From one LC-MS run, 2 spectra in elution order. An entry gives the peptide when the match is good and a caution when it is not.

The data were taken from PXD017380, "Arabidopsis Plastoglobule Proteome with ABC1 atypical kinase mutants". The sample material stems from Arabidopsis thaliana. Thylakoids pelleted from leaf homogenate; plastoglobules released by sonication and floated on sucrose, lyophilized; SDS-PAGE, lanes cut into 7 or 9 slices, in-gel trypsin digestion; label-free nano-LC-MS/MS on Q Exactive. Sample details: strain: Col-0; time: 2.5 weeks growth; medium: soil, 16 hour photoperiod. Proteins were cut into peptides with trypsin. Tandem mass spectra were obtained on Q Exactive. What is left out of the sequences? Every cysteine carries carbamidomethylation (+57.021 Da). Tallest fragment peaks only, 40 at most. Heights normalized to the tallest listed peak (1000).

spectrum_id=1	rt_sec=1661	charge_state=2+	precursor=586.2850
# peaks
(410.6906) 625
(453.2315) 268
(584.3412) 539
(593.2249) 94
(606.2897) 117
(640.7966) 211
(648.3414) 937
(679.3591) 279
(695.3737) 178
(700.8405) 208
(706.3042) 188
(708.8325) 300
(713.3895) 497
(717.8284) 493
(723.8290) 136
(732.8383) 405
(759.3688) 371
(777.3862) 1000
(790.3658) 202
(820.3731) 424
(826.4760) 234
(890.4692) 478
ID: no peptide assigned

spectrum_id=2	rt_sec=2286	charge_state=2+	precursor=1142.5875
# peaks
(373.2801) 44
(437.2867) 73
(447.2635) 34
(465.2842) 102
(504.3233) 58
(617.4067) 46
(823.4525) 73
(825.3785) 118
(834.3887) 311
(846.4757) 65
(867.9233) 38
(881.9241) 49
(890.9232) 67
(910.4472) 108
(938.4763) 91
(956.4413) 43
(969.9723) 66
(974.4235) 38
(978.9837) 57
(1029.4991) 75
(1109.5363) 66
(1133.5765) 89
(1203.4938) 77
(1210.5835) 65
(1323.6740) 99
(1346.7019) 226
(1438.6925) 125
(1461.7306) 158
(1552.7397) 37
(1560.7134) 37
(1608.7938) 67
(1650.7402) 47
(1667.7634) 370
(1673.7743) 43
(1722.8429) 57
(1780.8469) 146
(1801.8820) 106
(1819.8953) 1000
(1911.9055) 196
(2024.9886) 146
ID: no peptide assigned